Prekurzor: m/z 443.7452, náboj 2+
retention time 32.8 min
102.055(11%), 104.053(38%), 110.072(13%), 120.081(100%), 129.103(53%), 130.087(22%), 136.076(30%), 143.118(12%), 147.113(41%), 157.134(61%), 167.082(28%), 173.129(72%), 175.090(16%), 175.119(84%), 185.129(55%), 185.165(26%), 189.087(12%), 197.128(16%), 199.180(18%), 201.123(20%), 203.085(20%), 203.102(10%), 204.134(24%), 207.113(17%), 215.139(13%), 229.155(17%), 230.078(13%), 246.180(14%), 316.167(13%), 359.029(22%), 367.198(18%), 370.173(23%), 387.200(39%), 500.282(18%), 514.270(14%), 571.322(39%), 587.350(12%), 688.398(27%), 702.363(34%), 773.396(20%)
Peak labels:
mz,ion
175.12,y(1)
571.32,y(5)
702.36,y(6)
773.40,y(7)
185.13,b(2)
316.17,b(3)
387.20,b(4)
500.28,b(5)
370.17,y(3)-17
157.13,a(2)
104.05,M immonium
Best candidate: LAMAIPDR
Confidence: 99%
PTMs: none | Formula: C38H67N11O11S | Calculated monoisotopic mass: 885.4742 Da | Error: +1.8 ppm | Bonds covered: 6 of 7 | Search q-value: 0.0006 | Order not fixed by the main ion series: P6-D7

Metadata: The proteins were cleaved with trypsin. Fragment spectra were generated by HCD and measured on Q Exactive Plus.